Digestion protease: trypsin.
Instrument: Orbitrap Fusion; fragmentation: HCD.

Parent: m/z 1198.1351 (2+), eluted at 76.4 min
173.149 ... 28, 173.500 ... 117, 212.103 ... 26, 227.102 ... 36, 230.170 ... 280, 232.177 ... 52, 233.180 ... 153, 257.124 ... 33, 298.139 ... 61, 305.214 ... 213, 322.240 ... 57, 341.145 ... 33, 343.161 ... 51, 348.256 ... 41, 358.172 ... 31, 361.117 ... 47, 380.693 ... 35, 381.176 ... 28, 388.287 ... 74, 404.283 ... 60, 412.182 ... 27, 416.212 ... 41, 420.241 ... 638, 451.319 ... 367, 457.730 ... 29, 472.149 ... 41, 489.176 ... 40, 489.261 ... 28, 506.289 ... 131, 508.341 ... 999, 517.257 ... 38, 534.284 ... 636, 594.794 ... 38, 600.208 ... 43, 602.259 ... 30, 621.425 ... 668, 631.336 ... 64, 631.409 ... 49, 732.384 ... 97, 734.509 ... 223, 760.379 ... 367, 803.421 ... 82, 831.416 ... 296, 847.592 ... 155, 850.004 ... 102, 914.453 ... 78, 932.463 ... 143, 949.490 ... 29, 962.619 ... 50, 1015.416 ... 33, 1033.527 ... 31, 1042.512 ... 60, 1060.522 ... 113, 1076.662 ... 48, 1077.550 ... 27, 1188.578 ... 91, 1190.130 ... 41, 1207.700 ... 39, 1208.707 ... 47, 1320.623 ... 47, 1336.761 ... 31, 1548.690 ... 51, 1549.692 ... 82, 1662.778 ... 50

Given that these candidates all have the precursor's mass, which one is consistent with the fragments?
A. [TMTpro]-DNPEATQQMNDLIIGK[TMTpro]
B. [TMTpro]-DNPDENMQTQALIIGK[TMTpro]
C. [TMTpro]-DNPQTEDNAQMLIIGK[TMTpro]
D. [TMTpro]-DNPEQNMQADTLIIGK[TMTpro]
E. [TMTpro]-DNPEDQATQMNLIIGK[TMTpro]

A

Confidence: probable
Annotation: 451.319 y1+; 508.341 y2+; 621.425 y3+; 734.509 y4+; 847.592 y5+; 962.619 y6+; 1076.662 y7+; 1207.700 y8+; 420.241 b1+; 534.284 b2+; 631.336 b3+; 760.379 b4+; 831.416 b5+; 932.463 b6+; 1060.522 b7+; 1188.578 b8+; 1548.690 b11+; 517.257 b2-NH3+; 914.453 b6-H2O+; 1042.512 b7-H2O+; 506.289 a2+; 732.384 a4+; 803.421 a5+; 212.103 NP internal; 227.102 PE internal; 257.124 QQ internal; 298.139 PEA internal; 341.145 NPE internal; 343.161 NDL internal; 358.172 TQQ internal; 361.117 MND internal; 412.182 NPEA internal; 489.176 QMND internal; 305.214 whole tag; 1208.707 y8+ 13C; 1549.692 b11+ 13C